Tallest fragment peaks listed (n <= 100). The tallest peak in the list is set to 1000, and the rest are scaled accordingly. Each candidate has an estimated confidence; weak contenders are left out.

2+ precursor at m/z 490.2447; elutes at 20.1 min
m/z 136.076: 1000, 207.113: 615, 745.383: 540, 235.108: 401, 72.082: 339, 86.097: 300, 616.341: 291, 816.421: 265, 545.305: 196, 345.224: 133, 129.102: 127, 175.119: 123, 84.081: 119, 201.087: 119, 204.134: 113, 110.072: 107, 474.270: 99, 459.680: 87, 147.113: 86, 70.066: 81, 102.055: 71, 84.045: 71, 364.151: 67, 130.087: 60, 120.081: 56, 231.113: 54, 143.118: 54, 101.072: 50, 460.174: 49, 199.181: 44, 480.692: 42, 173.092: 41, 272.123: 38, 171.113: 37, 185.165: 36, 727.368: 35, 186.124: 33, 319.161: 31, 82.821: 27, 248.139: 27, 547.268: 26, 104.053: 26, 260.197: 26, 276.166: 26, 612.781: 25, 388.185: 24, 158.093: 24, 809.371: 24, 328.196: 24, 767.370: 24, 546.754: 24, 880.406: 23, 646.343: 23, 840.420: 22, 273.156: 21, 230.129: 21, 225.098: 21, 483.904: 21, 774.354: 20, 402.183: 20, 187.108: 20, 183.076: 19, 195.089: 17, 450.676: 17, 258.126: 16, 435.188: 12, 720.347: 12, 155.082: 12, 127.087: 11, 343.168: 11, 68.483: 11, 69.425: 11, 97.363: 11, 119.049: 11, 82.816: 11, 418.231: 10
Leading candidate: YAEAAEGLR
Conf.: very high, 99%
Calculated mass: 978.4771 Da
Species: Paracoccus denitrificans
Residues whose order the peaks leave open: G7-L8
Fragment matches: {"84.05": "imm E-18", "86.10": "imm L/I", "102.06": "imm E", "136.08": "imm Y", "143.12": "internal GL-28", "158.09": "y1-17", "171.11": "internal GL", "173.09": "internal AE-28", "175.12": "y1", "183.08": "internal AE-18", "201.09": "internal AE", "207.11": "a2", "235.11": "b2", "272.12": "internal AEA", "273.16": "y5^2+", "328.20": "y3-17", "345.22": "y3", "364.15": "b3", "435.19": "b4", "474.27": "y4", "545.31": "y5", "616.34": "y6", "727.37": "y7-18", "745.38": "y7", "816.42": "y8"}

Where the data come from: The origin of the sample is Paracoccus denitrificans SD1. Sample details: material: cells. Proteolysis: trypsin. Peptides were fragmented with HCD and the spectra were recorded on Orbitrap Exploris 480.